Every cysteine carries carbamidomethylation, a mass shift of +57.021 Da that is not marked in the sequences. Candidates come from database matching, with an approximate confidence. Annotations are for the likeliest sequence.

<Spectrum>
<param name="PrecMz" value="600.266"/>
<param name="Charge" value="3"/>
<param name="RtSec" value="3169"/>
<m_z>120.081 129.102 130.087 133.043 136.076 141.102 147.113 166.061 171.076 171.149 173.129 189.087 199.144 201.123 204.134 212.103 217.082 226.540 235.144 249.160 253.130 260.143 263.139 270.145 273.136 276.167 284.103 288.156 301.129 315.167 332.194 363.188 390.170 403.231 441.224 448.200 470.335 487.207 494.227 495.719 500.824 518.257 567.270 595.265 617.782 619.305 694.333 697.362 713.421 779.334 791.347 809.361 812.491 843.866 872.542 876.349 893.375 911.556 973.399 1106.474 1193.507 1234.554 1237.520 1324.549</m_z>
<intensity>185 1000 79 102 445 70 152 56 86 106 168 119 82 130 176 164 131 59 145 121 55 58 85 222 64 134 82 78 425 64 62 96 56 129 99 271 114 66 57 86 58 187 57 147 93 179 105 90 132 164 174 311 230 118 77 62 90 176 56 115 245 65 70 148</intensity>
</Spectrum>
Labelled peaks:
- 147.113: y1 +K
- 204.134: y2 +G
- 332.194: y3 +Q
- 403.231: y4 +A
- 518.257: y5 +D
- 619.305: y6 +T
- 779.334: y7 +C
- 390.170: y7++
- 893.375: y8 +N
- 495.719: y9++ +P
- 301.129: b2 +YH
- 448.200: b3 +F
- 595.265: b4 +F
- 694.333: b5 +V
- 809.361: b6 +D
- 129.102: y1-H2O
- 130.087: y1-NH3
- 315.167: y3-NH3
- 876.349: y8-NH3
- 973.399: y9-NH3
- 487.207: y9-NH3++
- 791.347: b6-H2O
- 273.136: a2
- 567.270: a4
- 212.103: internal-PN
- 217.082: internal-TD
- 120.081: immonium F
- 133.043: immonium C(cam)
- 136.076: immonium Y
Ranked matches:
#1 YHFFVDPNCTDAQGK (firm)
PTMs: only the fixed ones
Share of listed intensity explained: 57%
Bonds covered: 13 of 14
Stretches of unproven order: Y1-H2
Likely also present: STVVVNEPILK/2 at m/z 599.85, with b2 189.087, b3 288.156, y4 470.335, y6 713.421, y7 812.491, y8 911.556

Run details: Sample organism: Fervidobacterium pennivorans DSM 9078. Conditions of this sample: strain: DSM 9078; genome: CP003260. For digestion, trypsin was used. Measurements were performed with Orbitrap Exploris 480 as the instrument.